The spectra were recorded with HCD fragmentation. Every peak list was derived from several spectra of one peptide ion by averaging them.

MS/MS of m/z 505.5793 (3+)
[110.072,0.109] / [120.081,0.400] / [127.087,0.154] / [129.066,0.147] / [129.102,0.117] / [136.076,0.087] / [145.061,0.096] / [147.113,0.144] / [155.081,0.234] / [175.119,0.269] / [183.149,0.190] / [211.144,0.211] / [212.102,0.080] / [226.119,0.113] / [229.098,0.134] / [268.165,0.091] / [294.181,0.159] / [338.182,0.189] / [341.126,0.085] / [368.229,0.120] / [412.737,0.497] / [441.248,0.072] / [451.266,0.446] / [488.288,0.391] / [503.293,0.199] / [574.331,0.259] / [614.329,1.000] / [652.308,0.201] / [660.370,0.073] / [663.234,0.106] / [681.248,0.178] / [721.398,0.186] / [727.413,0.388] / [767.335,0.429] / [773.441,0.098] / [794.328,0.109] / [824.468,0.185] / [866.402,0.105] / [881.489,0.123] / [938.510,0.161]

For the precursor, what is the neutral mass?
1513.716 Da, where the mass equals 3 times (m/z − 1.00728).

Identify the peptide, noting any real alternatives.
- AGEEH[Acetyl]DIFANTLR (99%)

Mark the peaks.
imm(F)	120.081
y1	175.119
y5	574.331
y4	503.293
y6	721.398
b6	681.248
b2	129.066
b7	794.328
imm(H)	110.072
b6-H2O	663.234
b6^2+	341.126

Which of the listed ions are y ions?
y1, y4, y5 and y6.